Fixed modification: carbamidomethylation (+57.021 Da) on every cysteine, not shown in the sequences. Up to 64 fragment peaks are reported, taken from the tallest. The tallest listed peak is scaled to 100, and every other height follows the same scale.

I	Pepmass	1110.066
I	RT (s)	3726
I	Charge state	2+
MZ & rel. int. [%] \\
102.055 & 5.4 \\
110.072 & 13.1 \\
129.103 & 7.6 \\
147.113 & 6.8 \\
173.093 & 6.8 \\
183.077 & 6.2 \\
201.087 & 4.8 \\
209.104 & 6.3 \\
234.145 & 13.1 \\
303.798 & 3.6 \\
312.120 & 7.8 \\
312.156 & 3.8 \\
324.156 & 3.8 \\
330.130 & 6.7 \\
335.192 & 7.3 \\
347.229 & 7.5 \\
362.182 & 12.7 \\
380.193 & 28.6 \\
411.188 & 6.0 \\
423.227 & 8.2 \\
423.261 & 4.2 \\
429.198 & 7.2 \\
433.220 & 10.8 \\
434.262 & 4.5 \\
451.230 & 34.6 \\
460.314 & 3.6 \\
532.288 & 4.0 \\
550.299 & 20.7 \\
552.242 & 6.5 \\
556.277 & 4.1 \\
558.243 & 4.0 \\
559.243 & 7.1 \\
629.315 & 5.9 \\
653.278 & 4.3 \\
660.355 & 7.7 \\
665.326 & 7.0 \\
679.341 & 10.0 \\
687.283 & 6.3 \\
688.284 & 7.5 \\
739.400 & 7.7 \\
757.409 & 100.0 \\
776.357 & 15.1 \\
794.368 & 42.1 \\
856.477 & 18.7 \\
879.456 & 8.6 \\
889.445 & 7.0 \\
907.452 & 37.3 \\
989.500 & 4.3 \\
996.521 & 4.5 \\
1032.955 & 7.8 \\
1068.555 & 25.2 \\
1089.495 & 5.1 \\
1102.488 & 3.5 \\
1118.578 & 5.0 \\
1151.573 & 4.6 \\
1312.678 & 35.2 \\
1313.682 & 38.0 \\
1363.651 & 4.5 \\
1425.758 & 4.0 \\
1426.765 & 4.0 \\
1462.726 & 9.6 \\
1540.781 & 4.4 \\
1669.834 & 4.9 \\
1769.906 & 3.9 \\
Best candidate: ELHAVEDIPFPDVPPEVTSK (prob. 99%)
Calculated monoisotopic mass: 2218.1158 Da
Matched intensity: 80%
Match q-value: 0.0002
Precursor neutral mass: 2218.117 Da
Order taken from the database: E1-H3, P9-F10, P11-D12, P15-E16
What each peak is: 102.055 -> a1; 110.072 -> immonium H; 129.103 -> y1-H2O; 147.113 -> y1; 209.104 -> internal HA; 234.145 -> y2; 312.156 -> internal PDV; 324.156 -> internal PPE; 335.192 -> y3; 362.182 -> b3-H2O; 380.193 -> b3; 423.227 -> internal VPPE; 433.220 -> b4-H2O; 434.262 -> y4; 451.230 -> b4; 532.288 -> b5-H2O; 550.299 -> b5; 556.277 -> internal PFPDV; 660.355 -> y6; 679.341 -> b6; 739.400 -> y7-H2O; 757.409 -> y7; 776.357 -> b7-H2O; 794.368 -> b7; 856.477 -> y8; 879.456 -> a8; 889.445 -> b8-H2O; 907.452 -> b8; 1068.555 -> y10; 1151.573 -> b10; 1312.678 -> y12; 1313.682 -> y12 13C; 1363.651 -> b12; 1425.758 -> y13; 1426.765 -> y13 13C; 1462.726 -> b13; 1540.781 -> y14; 1669.834 -> y15

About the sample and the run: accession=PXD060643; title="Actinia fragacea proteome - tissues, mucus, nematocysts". Derived from Actinia fragacea. Conditions of this sample: extract: SDT buffer protein extract, trypsin digest. Proteins were subjected to digestion with trypsin. Instrument used: Q Exactive HF. Fragmentation used: HCD.